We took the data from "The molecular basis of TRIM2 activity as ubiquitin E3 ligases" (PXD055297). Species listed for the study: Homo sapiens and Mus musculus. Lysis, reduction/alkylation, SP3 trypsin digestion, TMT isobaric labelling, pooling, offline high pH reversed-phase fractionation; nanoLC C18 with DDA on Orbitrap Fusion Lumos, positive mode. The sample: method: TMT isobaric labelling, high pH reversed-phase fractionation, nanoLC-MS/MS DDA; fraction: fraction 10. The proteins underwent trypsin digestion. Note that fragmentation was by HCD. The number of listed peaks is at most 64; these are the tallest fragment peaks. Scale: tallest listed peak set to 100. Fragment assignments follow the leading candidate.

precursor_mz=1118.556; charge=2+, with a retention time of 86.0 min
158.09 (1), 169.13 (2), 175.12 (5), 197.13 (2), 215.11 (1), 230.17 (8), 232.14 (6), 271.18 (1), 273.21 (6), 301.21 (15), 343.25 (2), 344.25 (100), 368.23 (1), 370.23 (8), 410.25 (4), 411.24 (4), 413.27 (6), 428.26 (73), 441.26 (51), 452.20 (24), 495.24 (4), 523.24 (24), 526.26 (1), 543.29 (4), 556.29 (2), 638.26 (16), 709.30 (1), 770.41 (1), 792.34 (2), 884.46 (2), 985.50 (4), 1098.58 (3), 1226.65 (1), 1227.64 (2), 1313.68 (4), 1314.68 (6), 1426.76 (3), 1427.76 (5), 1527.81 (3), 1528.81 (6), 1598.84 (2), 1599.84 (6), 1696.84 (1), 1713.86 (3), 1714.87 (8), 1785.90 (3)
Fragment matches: 175.12 [y1], 232.14 [y2], 428.26 [y4], 543.29 [y5], 770.41 [y7], 884.46 [y8], 985.50 [y9], 1098.58 [y10], 1226.65 [y11], 1313.68 [y12], 1426.76 [y13], 1527.81 [y14], 1598.84 [y15], 1713.86 [y16], 301.21 [b1], 452.20 [b2], 523.24 [b3], 638.26 [b4], 709.30 [b5], 158.09 [y1-NH3], 215.11 [y2-NH3], 410.25 [y4-H2O], 411.24 [y4-NH3], 526.26 [y5-NH3], 1696.84 [y16-NH3], 792.34 [b6-H2O], 273.21 [a1], 495.24 [a3], 169.13 [internal-PV-CO], 197.13 [internal-PV], 230.17 [whole tag], 1314.68 [y12 isotope]
Sequence: [TMT6plex]-AC[Trioxidation]ADATLSQITNNIDPVGR - 90%
Modified residues: a TMT 6/10/11-plex tag on the N-terminus and trioxidation on C2 | Molecular formula: C88[13C]4H155N26[15N]O35S | Calculated monoisotopic mass: 2235.1004 Da | Intensity explained: 54% | Backbone bonds with an ion: 16 of 18 | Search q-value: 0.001